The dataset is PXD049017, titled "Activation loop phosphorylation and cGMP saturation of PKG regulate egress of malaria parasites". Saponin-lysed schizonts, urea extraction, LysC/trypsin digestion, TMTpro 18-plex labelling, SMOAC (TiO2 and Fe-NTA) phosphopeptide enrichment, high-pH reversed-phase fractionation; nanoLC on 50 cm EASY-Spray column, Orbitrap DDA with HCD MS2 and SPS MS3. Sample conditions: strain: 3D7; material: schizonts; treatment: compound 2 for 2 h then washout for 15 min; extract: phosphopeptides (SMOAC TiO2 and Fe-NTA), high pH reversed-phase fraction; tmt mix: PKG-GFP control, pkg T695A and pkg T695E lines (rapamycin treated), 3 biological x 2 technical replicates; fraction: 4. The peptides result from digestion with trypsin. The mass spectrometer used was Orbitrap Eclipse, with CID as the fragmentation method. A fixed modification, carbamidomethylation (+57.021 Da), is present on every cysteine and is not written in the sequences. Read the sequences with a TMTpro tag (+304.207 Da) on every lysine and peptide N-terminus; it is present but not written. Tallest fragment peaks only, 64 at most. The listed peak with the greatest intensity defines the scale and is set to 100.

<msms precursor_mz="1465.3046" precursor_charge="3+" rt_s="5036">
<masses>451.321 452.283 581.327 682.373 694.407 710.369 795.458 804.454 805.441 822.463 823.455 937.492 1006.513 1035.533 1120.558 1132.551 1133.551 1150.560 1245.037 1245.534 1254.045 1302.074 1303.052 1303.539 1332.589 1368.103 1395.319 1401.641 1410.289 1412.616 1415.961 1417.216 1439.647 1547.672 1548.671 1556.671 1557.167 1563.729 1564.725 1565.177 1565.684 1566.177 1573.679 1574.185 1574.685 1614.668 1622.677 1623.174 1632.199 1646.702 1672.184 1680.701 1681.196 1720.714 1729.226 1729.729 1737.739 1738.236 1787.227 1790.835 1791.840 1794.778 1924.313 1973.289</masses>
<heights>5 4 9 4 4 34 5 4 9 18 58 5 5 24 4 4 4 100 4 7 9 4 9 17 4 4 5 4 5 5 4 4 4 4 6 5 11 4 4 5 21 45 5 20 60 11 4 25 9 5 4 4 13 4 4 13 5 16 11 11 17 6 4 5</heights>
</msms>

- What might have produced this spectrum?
  * FEEIPDDPNNSLDNTENSEHMNTNNNS[Phospho]DQNEK | 95%

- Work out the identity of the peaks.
    451.321 y1
  452.283 b1
  581.327 b2
  682.373 a3
  694.407 y3
  710.369 b3
  795.458 a4
  804.454 y4-H2O
  805.441 b4-H2O
  822.463 y4
  823.455 b4
  937.492 y5
  1006.513 y6-H3PO4
  1035.533 b6
  1120.558 y7-H3PO4
  1132.551 b7-H2O
  1133.551 b7-H2O isotope
  1150.560 b7
  1332.589 y8
  1547.672 y10
  1548.671 y10 isotope
  1563.729 y11-H3PO4
  1564.725 y11-H3PO4 isotope
  1573.679 y25-H3PO4^2
  1622.677 y25^2
  1720.714 b27-NH3^2
  1729.226 b27^2
  1729.729 b27^2 isotope
  1737.739 b28-H3PO4^2
  1738.236 b28-H3PO4^2 isotope
  1790.835 b13
  1791.840 b13 isotope

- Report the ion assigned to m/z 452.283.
  Peak at m/z 452.283, assigned b1: the first residue (F), charge 1+.

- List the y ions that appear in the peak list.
  y1, y3, y4, y5, y8, y10 and y25.